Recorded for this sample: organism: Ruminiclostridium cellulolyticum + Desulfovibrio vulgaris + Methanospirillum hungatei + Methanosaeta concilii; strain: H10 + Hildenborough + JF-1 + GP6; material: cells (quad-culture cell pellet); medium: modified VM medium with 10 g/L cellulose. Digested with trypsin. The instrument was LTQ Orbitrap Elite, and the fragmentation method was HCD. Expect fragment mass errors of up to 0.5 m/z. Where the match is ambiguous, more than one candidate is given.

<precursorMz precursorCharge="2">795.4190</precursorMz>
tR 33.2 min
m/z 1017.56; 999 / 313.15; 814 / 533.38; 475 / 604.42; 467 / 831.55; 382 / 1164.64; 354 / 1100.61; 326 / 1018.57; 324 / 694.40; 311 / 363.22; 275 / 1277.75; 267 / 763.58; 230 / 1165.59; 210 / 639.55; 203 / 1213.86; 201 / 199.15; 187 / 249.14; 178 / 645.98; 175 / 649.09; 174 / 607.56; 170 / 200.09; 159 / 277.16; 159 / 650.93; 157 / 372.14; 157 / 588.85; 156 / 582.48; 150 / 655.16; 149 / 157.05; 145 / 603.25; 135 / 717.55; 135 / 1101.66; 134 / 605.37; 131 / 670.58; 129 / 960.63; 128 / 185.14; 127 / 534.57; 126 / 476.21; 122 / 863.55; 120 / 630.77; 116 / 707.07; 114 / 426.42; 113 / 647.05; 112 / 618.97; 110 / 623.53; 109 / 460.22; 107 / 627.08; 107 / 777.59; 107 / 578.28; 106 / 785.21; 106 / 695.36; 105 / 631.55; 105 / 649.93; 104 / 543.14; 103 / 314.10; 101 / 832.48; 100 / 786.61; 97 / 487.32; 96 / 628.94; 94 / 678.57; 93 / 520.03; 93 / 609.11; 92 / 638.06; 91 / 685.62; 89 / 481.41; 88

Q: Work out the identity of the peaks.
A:
  185.14 b2
  313.15 b3
  363.22 y3
  426.42 b4
  476.21 y4
  533.38 y5
  534.57 y5+i
  604.42 y6
  605.37 y6+i
  639.55 y12^2
  694.40 y13-H2O^2
  717.55 y7
  786.61 prec-H2O^2
  831.55 y8
  832.48 y8+i
  960.63 y9
  1017.56 y10
  1018.57 y10+i
  1164.64 y11
  1165.59 y11+i
  1277.75 y12

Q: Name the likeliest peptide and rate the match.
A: IAQLM[+15.9949]GENIAGLSTR
Conf.: near certain, 99%

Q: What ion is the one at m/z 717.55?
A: That's y7 at m/z 717.55, in other words the last 7 residues (IAGLSTR), charge 1+.

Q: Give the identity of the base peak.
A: The identity of the m/z 1017.56 peak is y10: the last 10 residues (GENIAGLSTR), charge 1+.

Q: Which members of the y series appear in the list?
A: y3, y4, y5, y6, y7, y8, y9, y10, y11 and y12.